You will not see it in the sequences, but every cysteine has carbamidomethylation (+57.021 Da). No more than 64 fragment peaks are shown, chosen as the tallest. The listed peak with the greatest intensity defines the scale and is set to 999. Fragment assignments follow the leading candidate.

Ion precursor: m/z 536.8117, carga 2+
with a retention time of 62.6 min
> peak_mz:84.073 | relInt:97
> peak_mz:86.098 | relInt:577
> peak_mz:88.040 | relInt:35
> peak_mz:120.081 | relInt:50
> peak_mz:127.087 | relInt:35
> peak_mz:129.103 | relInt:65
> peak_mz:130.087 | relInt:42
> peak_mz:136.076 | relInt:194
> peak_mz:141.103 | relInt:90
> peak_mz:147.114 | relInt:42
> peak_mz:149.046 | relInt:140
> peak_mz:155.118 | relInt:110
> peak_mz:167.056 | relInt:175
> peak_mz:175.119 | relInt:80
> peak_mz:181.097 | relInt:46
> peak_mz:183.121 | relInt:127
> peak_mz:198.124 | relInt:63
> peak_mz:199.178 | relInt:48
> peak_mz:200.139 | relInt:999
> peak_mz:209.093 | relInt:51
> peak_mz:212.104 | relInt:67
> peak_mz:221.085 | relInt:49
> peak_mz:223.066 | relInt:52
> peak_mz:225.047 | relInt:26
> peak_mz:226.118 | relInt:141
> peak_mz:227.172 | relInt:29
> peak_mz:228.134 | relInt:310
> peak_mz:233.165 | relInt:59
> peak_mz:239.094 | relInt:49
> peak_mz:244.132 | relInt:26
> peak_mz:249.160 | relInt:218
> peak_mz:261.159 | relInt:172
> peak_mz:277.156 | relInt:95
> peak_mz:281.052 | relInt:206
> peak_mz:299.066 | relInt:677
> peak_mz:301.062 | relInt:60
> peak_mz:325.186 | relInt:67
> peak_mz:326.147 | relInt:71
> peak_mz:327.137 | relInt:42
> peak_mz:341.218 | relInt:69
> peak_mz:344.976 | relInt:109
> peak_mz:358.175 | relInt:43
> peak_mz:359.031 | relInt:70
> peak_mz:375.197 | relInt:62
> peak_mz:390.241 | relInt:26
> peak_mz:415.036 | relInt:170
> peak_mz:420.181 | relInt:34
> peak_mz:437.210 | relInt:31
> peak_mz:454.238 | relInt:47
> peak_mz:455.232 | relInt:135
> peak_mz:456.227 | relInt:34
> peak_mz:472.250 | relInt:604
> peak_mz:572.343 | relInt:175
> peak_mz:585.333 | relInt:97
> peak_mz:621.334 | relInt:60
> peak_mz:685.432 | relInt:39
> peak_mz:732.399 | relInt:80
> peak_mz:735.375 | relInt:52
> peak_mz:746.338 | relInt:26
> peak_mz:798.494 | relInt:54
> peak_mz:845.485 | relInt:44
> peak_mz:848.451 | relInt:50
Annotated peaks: y1 +K = 147.114, y3 +NN = 375.197, y4 +P = 472.250, y5 +L = 585.333, y6 +F = 732.399, y7 +I = 845.485, b2 +NI = 228.134, b3 +I = 341.218, y1-18 = 129.103, y1-17 = 130.087, y2-17 = 244.132, y3-17 = 358.175, y4-18 = 454.238, a2 = 200.139, int. PN = 212.104, int. IF-28 = 233.165, int. IF = 261.159, int. LPN = 325.186, int. PNN = 326.147, imm(L/I) = 86.098, imm(F) = 120.081
Sequence: NIIFLPNNK - confident, 99%
Chemical formula: C50H81N13O13 | Calculated monoisotopic mass: 1071.6077 Da | Mass error: +1.1 ppm | Share of listed intensity explained: 47% | Bonds covered: 6 of 8 | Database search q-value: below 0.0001 | Source protein: DhaL domain-containing protein (SP_0443, A0A0H2UNS2) | Organism: Streptococcus pneumoniae | Residues whose order the peaks leave open: N1-I2

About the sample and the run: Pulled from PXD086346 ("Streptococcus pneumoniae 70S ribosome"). Organism of origin: Streptococcus pneumoniae TIGR4. Experimental condition: strain: TIGR4; material: purified 70S ribosome; genotype: wild type; extract: in-gel trypsin digest, three gel slices. Proteins were proteolysed with trypsin. MS/MS acquired on Q Exactive HF.